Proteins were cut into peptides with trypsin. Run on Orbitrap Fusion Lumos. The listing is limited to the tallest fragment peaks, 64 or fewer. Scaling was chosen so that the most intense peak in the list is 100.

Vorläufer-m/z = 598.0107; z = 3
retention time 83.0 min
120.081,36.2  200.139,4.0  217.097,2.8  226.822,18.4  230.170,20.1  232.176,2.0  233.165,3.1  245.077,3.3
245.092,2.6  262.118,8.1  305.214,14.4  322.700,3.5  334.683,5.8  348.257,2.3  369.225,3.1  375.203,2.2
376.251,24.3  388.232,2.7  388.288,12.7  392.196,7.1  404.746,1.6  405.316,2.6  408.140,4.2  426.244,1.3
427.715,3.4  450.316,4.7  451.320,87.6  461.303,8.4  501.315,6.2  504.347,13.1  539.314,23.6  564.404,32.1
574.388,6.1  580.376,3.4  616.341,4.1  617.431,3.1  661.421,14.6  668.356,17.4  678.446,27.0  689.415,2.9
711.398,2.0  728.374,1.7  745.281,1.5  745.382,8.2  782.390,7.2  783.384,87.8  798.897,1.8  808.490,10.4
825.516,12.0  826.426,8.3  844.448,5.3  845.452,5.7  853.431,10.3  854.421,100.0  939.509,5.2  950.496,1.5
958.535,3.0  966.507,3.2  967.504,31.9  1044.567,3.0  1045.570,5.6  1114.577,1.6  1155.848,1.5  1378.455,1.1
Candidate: (+304.21)-AYEN(+0.98)ALFNLK(+304.21)
Conf.: 0.99
Next best: -
Chemical formula: C71[13C]14H132N14[15N]4O23
Theoretical neutral mass: 1791.0064 Da
Precursor mass error: +2.2 ppm
Explained intensity: 73%
Bonds covered: 9 of 9
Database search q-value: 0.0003
From protein: Large ribosomal subunit protein bL25 (rplY, Q6MJR4)
Position in protein: 55-64
Taxon: Bdellovibrio bacteriovorus
Interpreted peaks:
120.081,36.2[imm(F)]  200.139,4.0[?]  217.097,2.8[?]  226.822,18.4[?]  230.170,20.1[?]  232.176,2.0[?]  233.165,3.1[?]  245.077,3.3[internal-EN(+0.98)]
245.092,2.6[?]  262.118,8.1[internal-FN]  305.214,14.4[whole tag]  322.700,3.5[?]  334.683,5.8[?]  348.257,2.3[a1]  369.225,3.1[?]  375.203,2.2[internal-LFN]
376.251,24.3[b1]  388.232,2.7[?]  388.288,12.7[?]  392.196,7.1[?]  404.746,1.6[y4-NH3++]  405.316,2.6[?]  408.140,4.2[internal-YEN(+0.98)]  426.244,1.3[?]
427.715,3.4[?]  450.316,4.7[?]  451.320,87.6[y1]  461.303,8.4[?]  501.315,6.2[?]  504.347,13.1[?]  539.314,23.6[b2]  564.404,32.1[y2]
574.388,6.1[?]  580.376,3.4[?]  616.341,4.1[?]  617.431,3.1[?]  661.421,14.6[y3-NH3]  668.356,17.4[b3]  678.446,27.0[y3]  689.415,2.9[?]
711.398,2.0[?]  728.374,1.7[?]  745.281,1.5[?]  745.382,8.2[?]  782.390,7.2[?]  783.384,87.8[b4]  798.897,1.8[?]  808.490,10.4[y4-NH3]
825.516,12.0[y4]  826.426,8.3[a5]  844.448,5.3[?]  845.452,5.7[?]  853.431,10.3[?]  854.421,100.0[b5]  939.509,5.2[a6]  950.496,1.5[?]
958.535,3.0[?]  966.507,3.2[?]  967.504,31.9[b6]  1044.567,3.0[?]  1045.570,5.6[?]  1114.577,1.6[b7]  1155.848,1.5[?]  1378.455,1.1[?]